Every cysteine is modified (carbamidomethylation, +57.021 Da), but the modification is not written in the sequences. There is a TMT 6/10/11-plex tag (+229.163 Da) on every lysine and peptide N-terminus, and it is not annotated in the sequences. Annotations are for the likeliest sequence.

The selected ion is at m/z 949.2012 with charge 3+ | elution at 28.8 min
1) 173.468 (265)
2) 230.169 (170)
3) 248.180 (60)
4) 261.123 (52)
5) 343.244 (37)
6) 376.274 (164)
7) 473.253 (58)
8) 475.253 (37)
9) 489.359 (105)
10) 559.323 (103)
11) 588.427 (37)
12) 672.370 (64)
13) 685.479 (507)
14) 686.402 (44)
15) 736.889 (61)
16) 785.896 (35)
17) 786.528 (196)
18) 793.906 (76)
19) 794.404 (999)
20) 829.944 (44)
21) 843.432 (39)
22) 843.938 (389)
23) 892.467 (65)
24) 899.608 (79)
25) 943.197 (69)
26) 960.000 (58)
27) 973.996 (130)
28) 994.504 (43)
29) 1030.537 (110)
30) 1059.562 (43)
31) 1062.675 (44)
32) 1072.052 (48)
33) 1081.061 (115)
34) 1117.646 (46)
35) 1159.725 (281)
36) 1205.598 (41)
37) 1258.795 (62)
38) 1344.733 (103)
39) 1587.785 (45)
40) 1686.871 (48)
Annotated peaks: {"y1 +K": 376.27, "y2 +L": 489.36, "y3 +V": 588.43, "y4 +P": 685.48, "y4(2+)": 343.24, "y5 +T": 786.53, "y6 +L": 899.61, "y7 +Y": 1062.68, "y8 +P": 1159.73, "y9 +V": 1258.80, "b2 +NE": 473.25, "b5 +WTK": 1117.65, "b5(2+)": 559.32, "b7(2+) +PE": 672.37, "b8(2+) +E": 736.89, "b9(2+) +D": 794.40, "b10 +V": 1686.87, "b10(2+)": 843.94, "b11(2+) +P": 892.47, "b12(2+) +Y": 974.00, "b13(2+) +L": 1030.54, "b14(2+) +T": 1081.06, "b9-NH3(2+)": 785.90, "b14-H2O(2+)": 1072.05, "parent-H2O(3+)": 943.20, "internal-PY": 261.12, "internal-PYLT": 475.25, "cleaved tag": 230.17}
Possible identities:
#1 NEWTKPEEDVPYLTPVLK: 99%
Monoisotopic mass: 2844.5882 Da | Precursor mass error: -2.3 ppm | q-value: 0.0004 | Neutral mass: 2844.582 Da

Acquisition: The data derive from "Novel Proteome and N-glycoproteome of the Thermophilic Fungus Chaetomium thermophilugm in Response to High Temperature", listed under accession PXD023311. The sample analysed here came from Thermochaetoides thermophila. Experimental condition: strain: CGMCC 3.17990; material: mycelium; medium: CCM medium; time: 3 days growth; temperature: 30, 50 and 55 °C mixed in one TMT set; fraction: 2. Digestion of the proteins employed trypsin. MS2 spectra: HCD, acquired on Q Exactive Plus.